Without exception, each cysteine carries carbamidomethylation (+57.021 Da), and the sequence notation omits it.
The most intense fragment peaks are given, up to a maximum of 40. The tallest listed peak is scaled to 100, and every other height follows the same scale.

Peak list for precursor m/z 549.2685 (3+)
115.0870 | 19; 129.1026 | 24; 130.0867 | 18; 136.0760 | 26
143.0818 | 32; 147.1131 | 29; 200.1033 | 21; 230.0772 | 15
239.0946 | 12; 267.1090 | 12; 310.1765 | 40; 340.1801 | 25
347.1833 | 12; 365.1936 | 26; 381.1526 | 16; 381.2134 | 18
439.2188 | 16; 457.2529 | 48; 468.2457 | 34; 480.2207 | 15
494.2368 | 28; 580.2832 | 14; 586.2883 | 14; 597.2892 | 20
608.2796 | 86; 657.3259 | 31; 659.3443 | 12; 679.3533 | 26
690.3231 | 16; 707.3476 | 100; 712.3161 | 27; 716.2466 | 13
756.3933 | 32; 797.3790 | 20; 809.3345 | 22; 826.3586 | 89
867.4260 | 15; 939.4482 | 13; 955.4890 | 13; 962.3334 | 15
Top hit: NIHENVLNDESAYK [high, 99%]
Molecular formula: C70H108N20O26 | Precursor error: +5.6 ppm | Matched intensity: 68% | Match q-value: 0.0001 | Precursor neutral mass: 1644.784 Da
Labelled peaks:
115.0870 | 19 = n/a; 129.1026 | 24 = y1-H2O; 130.0867 | 18 = y1-NH3; 136.0760 | 26 = Y immonium
143.0818 | 32 = n/a; 147.1131 | 29 = y1; 200.1033 | 21 = n/a; 230.0772 | 15 = int. ND
239.0946 | 12 = n/a; 267.1090 | 12 = int. HE; 310.1765 | 40 = y2; 340.1801 | 25 = n/a
347.1833 | 12 = b3-H2O; 365.1936 | 26 = b3; 381.1526 | 16 = int. HEN; 381.2134 | 18 = y3
439.2188 | 16 = n/a; 457.2529 | 48 = n/a; 468.2457 | 34 = y4; 480.2207 | 15 = int. HENV
494.2368 | 28 = b4; 580.2832 | 14 = a5; 586.2883 | 14 = n/a; 597.2892 | 20 = y5
608.2796 | 86 = b5; 657.3259 | 31 = n/a; 659.3443 | 12 = n/a; 679.3533 | 26 = a6
690.3231 | 16 = b6-NH3; 707.3476 | 100 = b6; 712.3161 | 27 = y6; 716.2466 | 13 = n/a
756.3933 | 32 = n/a; 797.3790 | 20 = n/a; 809.3345 | 22 = y7-NH3; 826.3586 | 89 = y7
867.4260 | 15 = n/a; 939.4482 | 13 = y8; 955.4890 | 13 = n/a; 962.3334 | 15 = n/a

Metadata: Proteolysis was carried out with trypsin. Peptide fragmentation: HCD.